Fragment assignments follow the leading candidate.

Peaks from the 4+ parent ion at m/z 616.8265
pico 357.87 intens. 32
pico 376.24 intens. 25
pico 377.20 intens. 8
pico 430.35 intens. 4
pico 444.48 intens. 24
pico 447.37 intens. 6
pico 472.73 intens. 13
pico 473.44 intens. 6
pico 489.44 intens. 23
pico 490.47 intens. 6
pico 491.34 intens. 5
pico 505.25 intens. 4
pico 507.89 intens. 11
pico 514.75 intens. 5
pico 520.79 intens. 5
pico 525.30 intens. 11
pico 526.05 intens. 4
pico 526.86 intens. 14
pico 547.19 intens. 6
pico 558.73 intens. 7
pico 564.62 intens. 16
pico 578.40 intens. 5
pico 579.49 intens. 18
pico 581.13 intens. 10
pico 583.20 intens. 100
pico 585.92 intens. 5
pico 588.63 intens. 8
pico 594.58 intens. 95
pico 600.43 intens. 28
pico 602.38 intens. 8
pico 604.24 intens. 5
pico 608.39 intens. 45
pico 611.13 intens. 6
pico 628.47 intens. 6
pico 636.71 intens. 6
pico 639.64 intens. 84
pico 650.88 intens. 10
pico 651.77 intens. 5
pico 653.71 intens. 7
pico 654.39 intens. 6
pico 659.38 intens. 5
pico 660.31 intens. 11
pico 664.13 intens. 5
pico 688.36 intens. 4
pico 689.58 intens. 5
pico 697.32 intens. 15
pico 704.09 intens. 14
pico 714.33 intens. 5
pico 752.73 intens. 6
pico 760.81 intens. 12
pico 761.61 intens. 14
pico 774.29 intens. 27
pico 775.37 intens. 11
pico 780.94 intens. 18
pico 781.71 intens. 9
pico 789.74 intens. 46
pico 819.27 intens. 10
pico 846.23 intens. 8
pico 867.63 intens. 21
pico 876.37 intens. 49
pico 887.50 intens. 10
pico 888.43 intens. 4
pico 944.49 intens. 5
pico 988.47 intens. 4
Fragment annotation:
376.24: y(1)+
489.44: y(2)+
714.33: y(4)+
357.87: y(4)++
583.20: y(8)++
639.64: y(9)++
704.09: y(10)++
760.81: y(11)++
789.74: y(12)++
846.23: y(13)++
547.19: b(3)+
660.31: b(4)+
774.29: b(5)+
887.50: b(6)+
944.49: b(7)+
594.58: b(9)++
650.88: b(10)++
819.27: b(13)++
876.37: b(14)++
988.47: b(16)++
600.43: y(3)-NH3+
697.32: y(4)-NH3+
377.20: y(1)+ iso1
490.47: y(2)+ iso1
775.37: b(5)+ iso1
888.43: b(6)+ iso1
Best hit: (+229.16)-DMALNIGNEIDAQNPQIK(+229.16) and a sodium ion in place of a proton (+21.982 Da), position not fixed by the fragments (fairly confident, 90%)
Protein's organism: Homo sapiens
Observed mass: 2463.277 Da

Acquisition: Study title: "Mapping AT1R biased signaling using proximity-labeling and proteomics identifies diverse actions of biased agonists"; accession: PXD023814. The sample analysed here came from Homo sapiens. Experimental condition: material: cells (streptavidin-enriched proximity-labeled proteins); genotype: doxycycline-inducible AT1R-APEX overexpression; extract: biotin-streptavidin enrichment; method: TMT multiplexed labeling, Orbitrap. The peptides come from proteins digested with trypsin. The method of fragmentation was CID. MS2 resolution: low (0.5 m/z tolerance).